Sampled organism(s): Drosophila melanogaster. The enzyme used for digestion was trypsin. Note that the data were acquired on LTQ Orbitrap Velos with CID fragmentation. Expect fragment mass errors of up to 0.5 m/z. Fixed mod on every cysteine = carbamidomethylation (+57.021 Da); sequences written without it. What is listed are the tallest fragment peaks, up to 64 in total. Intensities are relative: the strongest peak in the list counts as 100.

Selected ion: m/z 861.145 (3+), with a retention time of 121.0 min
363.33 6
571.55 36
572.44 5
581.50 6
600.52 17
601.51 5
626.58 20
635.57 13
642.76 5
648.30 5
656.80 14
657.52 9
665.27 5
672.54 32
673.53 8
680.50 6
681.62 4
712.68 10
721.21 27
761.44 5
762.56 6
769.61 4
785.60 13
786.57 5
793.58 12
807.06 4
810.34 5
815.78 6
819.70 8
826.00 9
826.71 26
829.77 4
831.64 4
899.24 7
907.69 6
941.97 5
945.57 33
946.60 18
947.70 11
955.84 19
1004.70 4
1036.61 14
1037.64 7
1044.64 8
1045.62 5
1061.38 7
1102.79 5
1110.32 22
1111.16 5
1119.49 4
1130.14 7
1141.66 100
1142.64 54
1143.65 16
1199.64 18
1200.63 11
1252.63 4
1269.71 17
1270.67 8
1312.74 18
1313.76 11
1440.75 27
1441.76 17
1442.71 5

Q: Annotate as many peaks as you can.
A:
* 363.33 = y3 +STR
* 672.54 = y6 +PLV
* 785.60 = y7 +L
* 945.57 = y8 +C
* 1044.64 = y9 +V
* 1141.66 = y10 +P
* 571.55 = y10(2+)
* 1269.71 = y11 +Q
* 635.57 = y11(2+)
* 581.50 = b5
* 680.50 = b6 +V
* 793.58 = b7 +L
* 907.69 = b8 +N
* 1036.61 = b9 +E
* 1199.64 = b10 +Y
* 600.52 = b10(2+)
* 1312.74 = b11 +I
* 656.80 = b11(2+)
* 1440.75 = b12 +Q
* 721.21 = b12(2+)
* 769.61 = b13(2+) +P
* 899.24 = b15(2+) +VC
* 955.84 = b16(2+) +L
* 1110.32 = b19(2+) +PLV
* 626.58 = y11-H2O(2+)
* 673.53 = y6 iso1
* 786.57 = y7 iso1
* 946.60 = y8 iso1
* 1037.64 = b9 iso1
* 1045.62 = y9 iso1
* 1142.64 = y10 iso1
* 1200.63 = b10 iso1
* 1270.67 = y11 iso1
* 1313.76 = b11 iso1
* 1441.76 = b12 iso1

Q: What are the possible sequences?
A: LDRPVVLNEYIQPVCLPLVSTR
How sure: 99%